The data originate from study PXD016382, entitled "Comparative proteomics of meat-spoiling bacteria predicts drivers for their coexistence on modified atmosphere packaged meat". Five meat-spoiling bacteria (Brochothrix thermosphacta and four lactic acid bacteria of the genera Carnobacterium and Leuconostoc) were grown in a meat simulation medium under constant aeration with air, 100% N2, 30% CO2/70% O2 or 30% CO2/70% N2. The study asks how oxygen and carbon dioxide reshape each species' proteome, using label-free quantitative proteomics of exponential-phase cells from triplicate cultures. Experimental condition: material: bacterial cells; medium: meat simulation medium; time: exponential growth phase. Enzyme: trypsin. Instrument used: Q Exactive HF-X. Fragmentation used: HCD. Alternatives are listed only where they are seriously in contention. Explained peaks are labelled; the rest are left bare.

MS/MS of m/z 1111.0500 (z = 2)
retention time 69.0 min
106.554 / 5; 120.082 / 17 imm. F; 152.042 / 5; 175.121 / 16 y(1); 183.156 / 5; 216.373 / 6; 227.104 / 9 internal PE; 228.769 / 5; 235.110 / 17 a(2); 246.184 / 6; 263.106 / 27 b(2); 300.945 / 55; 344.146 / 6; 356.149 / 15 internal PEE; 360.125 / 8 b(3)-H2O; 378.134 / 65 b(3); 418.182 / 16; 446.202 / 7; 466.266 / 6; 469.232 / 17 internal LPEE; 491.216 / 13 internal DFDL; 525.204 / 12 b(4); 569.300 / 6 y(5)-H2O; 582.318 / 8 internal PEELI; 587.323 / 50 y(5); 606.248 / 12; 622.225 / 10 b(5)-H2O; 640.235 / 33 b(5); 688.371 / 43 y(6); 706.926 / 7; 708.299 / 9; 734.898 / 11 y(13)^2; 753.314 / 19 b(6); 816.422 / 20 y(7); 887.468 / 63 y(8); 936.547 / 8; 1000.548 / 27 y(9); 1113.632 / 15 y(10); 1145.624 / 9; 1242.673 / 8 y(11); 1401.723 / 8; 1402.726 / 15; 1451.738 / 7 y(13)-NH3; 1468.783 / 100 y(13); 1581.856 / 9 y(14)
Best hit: DFDFDLPEELIAQTPLSDR
Assignment confidence: confident, 99%
Runners-up: -
Modified residues: none | Precursor error: +12.1 ppm | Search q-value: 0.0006 | Taxon: Carnobacterium divergens | Order not fixed by the main ion series: D1-F2, P7-E8, P15-D18